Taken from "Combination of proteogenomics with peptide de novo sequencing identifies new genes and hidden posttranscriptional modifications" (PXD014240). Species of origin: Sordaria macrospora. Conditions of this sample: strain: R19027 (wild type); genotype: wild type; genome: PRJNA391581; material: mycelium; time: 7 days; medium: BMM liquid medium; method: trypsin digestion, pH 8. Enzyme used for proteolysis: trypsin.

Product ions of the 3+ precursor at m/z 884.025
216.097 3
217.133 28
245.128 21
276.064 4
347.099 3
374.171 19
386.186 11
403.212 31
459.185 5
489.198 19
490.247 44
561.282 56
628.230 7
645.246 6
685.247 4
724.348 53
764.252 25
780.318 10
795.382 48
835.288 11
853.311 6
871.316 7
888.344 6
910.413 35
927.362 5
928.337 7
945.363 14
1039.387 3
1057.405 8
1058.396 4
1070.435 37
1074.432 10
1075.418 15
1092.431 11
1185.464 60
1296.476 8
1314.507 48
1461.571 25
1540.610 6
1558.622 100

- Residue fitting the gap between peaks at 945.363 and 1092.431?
  The gap amounts to 147.068; the matching residue is phenylalanine (F) at residue mass 147.068.

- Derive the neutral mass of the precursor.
  Using (m/z − 1.00728) × 3, the mass is 2649.053 Da.

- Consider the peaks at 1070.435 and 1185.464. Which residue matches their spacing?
  Gap of 115.029 observed, consistent with residue mass 115.027 for aspartate (D).

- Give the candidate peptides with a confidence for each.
  TNQDGEGWGFPFEDC(cam)DAYASPMR
Estimated confidence: very strong

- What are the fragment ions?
  216.097 b2, 217.133 int(FP-CO), 245.128 int(FP), 276.064 int(DC(cam)), 347.099 int(C(cam)DA), 374.171 int(PFE), 386.186 y3-NH3, 403.212 y3, 459.185 b4, 489.198 int(PFED), 490.247 y4, 561.282 y5, 628.230 b6-NH3, 645.246 b6, 685.247 b7-NH3, 724.348 y6, 764.252 int(PFEDC(cam)D), 795.382 y7, 871.316 b8-NH3, 888.344 b8, 910.413 y8, 927.362 b9-H2O, 928.337 b9-NH3, 945.363 b9, 1070.435 y9, 1074.432 b10-H2O, 1075.418 b10-NH3, 1092.431 b10, 1185.464 y10, 1296.476 y11-H2O, 1314.507 y11, 1461.571 y12, 1540.610 y13-H2O, 1558.622 y13

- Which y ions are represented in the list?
  y3, y4, y5, y6, y7, y8, y9, y10, y11, y12 and y13.